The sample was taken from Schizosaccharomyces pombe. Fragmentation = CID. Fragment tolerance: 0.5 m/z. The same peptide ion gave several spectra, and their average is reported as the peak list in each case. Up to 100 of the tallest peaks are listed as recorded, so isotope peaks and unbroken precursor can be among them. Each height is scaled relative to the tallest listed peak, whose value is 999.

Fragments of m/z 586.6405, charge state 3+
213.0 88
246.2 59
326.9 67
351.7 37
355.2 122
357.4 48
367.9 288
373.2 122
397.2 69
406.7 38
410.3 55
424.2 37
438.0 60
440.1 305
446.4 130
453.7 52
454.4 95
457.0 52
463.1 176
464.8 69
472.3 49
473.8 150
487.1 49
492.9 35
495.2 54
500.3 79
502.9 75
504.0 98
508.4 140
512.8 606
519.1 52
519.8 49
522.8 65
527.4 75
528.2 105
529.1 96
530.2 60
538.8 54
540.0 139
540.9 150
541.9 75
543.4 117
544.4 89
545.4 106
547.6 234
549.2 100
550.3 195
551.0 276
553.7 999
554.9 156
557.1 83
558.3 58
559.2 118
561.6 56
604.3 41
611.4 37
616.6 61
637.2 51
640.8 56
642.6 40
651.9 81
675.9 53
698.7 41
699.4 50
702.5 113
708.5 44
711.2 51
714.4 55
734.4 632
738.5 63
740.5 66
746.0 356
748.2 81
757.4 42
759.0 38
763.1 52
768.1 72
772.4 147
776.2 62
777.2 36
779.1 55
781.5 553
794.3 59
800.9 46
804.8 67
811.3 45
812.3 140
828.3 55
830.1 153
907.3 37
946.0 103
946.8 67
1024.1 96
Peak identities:
246.2 y_2
508.4 y_4
637.2 y_5
734.4 y_6
367.9 y_6^2
473.8 y_8^2
651.9 y_11^2
702.5 y_12^2
746.0 y_13^2
781.5 y_14^2
830.1 y_15^2
553.7 y_15^3
355.2 b_4
699.4 b_7
812.3 b_8
512.8 b_10^2
772.4 y_14-18^2
446.4 b_9-18^2
504.0 b_10-18^2
Ranking:
1) VPASTDKLPDPEYVAR [99%]
PTMs: none
Theoretical neutral mass: 1756.8996 Da
From protein: Phenylalanine--tRNA ligase alpha subunit (frs2, O42870)
Location: 280-295
Order not shown by the fragments: D6-K7, P9-D10, Y13-V14, A15-R16